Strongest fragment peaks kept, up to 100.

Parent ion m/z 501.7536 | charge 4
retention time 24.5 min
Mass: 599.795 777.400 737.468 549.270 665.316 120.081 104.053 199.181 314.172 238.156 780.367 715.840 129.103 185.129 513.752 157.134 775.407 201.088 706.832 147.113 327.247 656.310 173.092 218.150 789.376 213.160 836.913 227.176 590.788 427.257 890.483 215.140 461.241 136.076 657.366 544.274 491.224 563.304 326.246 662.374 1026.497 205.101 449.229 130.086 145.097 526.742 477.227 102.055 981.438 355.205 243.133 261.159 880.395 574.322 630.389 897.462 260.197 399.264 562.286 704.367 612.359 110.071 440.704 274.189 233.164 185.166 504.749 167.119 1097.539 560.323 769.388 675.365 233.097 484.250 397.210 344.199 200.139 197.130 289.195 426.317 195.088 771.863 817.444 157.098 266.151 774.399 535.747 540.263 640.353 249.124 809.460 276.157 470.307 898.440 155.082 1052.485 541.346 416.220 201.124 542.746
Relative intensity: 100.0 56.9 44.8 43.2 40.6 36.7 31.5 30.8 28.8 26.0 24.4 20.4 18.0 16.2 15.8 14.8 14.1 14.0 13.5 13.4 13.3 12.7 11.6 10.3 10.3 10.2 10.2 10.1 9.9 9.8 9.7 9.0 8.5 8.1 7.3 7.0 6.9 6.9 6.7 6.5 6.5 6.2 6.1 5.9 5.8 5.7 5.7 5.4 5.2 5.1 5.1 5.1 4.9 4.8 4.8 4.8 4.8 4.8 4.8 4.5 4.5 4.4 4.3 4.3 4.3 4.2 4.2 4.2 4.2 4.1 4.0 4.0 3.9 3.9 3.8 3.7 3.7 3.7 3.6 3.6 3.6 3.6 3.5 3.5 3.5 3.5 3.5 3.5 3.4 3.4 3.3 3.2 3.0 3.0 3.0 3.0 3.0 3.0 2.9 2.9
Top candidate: IAEIFTMTAEQEREHAK (very high)
Modifications: none; Calculated monoisotopic mass: 2002.9782 Da; Precursor mass error: +3.5 ppm; Bond coverage: 15 of 16; Organism: Methanococcus maripaludis; Residues the ladder does not order: I1-A2
Peak annotations:
147.11 → y1
218.15 → y2
355.21 → y3
484.25 → y4
640.35 → y5
769.39 → y6
897.46 → y7
449.23 → y7^2+
1026.50 → y8
513.75 → y8^2+
1097.54 → y9
549.27 → y9^2+
599.80 → y10^2+
665.32 → y11^2+
715.84 → y12^2+
789.38 → y13^2+
185.13 → b2
314.17 → b3
427.26 → b4
574.32 → b5
675.37 → b6
129.10 → y1-18
130.09 → y1-17
200.14 → y2-18
201.12 → y2-17
504.75 → y8-18^2+
540.26 → y9-18^2+
590.79 → y10-18^2+
656.31 → y11-18^2+
706.83 → y12-18^2+
780.37 → y13-18^2+
836.91 → y14-18^2+
167.12 → b2-18
657.37 → b6-18
157.13 → a2
399.26 → a4
145.10 → int. TA-28
155.08 → int. TA-18
173.09 → int. TA
201.09 → int. AE
205.10 → int. TM-28
215.14 → int. EI-28
233.10 → int. TM
233.16 → int. IF-28
243.13 → int. EI
249.12 → int. FT
261.16 → int. IF
461.24 → int. AEIF
102.06 → immonium E
104.05 → immonium M
110.07 → immonium H
120.08 → immonium F
Probably mixed in: LIDVSSIEK (2+, m/z 502.29): b2 227.18, y2 276.16, y5 563.30, y6 662.37, y7 777.40, y8 890.48

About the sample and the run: Organisms in this study: Nitratidesulfovibrio vulgaris str. Hildenborough and Methanococcus maripaludis S2. The sample: treatment: monoculture; material: whole cells; medium: CCMA medium, anaerobic, 37 °C; time: stationary phase. The digesting enzyme was trypsin. Mass spectrometer Orbitrap Exploris 480, fragmentation HCD.